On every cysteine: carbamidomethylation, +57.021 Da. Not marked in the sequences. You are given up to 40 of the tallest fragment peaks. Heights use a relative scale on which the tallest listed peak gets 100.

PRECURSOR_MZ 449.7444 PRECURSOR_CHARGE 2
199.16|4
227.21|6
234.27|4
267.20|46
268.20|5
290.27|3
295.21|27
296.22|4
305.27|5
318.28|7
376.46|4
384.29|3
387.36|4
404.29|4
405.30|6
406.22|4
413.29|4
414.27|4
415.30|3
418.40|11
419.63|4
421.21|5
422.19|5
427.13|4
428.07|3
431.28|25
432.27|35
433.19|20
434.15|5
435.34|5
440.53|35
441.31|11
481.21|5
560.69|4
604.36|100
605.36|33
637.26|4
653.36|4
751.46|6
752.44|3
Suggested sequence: FFWLASK 0.99
Modifications: none
Precursor mass error: -0.7 ppm
Explained intensity: 58%
Stretches of unproven order: none
Assigned peaks: y2 234.27 | a2 267.20 | b2 295.21 | y3 305.27 | y4 418.40 | prec-H2O++ 440.53 | b3 481.21 | y5 604.36 | y5 M+1 605.36 | y6 751.46 | b6 752.44

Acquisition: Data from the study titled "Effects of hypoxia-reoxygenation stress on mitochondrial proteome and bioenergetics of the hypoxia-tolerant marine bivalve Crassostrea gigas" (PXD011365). The sample material stems from Magallana gigas. Experimental condition: material: gill mitochondria; extract: phosphoprotein-enriched mitochondrial proteins. Proteolysis was carried out with trypsin. Fragment m/z values are accurate only to about 0.5.